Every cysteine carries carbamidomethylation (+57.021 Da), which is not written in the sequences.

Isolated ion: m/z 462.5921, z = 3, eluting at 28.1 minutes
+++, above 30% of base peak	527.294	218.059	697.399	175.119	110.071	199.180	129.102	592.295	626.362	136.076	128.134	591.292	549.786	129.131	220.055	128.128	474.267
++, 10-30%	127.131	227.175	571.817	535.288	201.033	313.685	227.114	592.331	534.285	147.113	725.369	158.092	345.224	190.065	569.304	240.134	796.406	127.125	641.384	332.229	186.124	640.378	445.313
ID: SRVERNAVEGLR
Probability correct: 0.90
Chemical formula: C56H100N22O19
Theoretical neutral mass: 1384.7535 Da
Explained intensity: 24%
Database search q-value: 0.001
Observed mass: 1384.754 Da
Marked peaks:
* 175.119 = y1
* 626.362 = y6-H2O
* 549.786 = b10++
* 474.267 = y4
* 571.817 = y10++
* 313.685 = y6-H2O++
* 227.114 = b2-NH3
* 725.369 = b6-NH3
* 158.092 = y1-NH3
* 345.224 = y3
* 796.406 = b7-NH3

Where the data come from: The study covers Acyrthosiphon pisum and Mus musculus. Digestion enzyme: trypsin. The fragmentation method was HCD.